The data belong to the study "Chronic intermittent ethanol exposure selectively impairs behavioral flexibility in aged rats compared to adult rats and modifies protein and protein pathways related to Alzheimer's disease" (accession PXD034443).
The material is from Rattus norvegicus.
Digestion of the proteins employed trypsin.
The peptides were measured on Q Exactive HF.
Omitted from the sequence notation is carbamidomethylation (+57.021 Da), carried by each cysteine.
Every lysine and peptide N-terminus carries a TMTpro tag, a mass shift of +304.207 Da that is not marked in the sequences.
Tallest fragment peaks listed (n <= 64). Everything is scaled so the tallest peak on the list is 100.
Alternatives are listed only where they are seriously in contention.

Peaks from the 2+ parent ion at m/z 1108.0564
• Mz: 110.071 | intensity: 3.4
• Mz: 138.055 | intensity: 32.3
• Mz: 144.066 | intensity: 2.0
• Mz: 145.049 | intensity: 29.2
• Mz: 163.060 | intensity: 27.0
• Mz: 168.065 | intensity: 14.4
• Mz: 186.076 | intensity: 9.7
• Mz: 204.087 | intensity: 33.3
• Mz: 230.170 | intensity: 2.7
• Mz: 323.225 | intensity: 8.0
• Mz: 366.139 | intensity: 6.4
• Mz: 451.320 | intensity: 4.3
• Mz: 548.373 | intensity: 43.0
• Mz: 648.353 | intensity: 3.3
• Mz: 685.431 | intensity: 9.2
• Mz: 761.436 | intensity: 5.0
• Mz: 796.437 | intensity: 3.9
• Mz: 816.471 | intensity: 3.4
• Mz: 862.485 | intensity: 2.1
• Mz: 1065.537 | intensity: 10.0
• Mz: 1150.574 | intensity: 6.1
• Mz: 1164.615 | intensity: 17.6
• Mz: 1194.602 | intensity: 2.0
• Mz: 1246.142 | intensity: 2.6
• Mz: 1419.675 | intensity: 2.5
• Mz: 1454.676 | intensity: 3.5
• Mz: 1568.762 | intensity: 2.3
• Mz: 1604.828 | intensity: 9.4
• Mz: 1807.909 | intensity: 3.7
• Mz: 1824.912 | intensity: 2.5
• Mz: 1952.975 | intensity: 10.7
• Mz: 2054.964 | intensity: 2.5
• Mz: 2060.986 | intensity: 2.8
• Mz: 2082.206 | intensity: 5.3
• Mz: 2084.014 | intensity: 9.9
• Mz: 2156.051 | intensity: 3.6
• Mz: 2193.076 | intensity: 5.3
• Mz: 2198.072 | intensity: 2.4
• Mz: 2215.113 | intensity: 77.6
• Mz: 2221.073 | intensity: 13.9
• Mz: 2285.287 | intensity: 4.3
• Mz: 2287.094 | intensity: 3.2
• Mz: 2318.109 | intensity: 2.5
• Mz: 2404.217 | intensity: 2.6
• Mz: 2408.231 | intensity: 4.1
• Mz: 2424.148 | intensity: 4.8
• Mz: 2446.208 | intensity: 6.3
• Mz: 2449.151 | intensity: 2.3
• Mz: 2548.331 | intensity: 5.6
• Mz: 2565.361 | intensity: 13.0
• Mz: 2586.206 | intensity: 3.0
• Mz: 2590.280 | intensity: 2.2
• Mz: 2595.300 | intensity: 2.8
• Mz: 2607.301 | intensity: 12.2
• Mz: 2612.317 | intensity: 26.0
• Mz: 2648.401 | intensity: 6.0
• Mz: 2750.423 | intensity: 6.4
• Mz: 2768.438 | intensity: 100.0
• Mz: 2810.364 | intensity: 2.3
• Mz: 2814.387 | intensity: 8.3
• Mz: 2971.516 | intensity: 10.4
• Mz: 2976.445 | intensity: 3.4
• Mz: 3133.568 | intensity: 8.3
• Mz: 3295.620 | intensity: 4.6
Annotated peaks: 451.320 -> y1 +K, 796.437 -> y4 +SEE, 1065.537 -> y7 +PGD, 1454.676 -> y10 +TCQ, 648.353 -> b3 +DEV, 761.436 -> b4 +I, 862.485 -> b5 +T, 1150.574 -> b7 +CQ, 1419.675 -> b10 +PGD, 2215.113 -> precursor
Best match: DEVITCQPGDSEEK (0.90)
PTMs: only the fixed ones
Molecular formula: C80[13C]14H153N19[15N]4O35S
Theoretical neutral mass: 2214.0971 Da
Precursor error: +0.5 ppm
Matched intensity: 17%
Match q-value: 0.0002
From protein: FRY microtubule binding protein (Fry, A0A096MKB4)
Protein positions: 2853-2866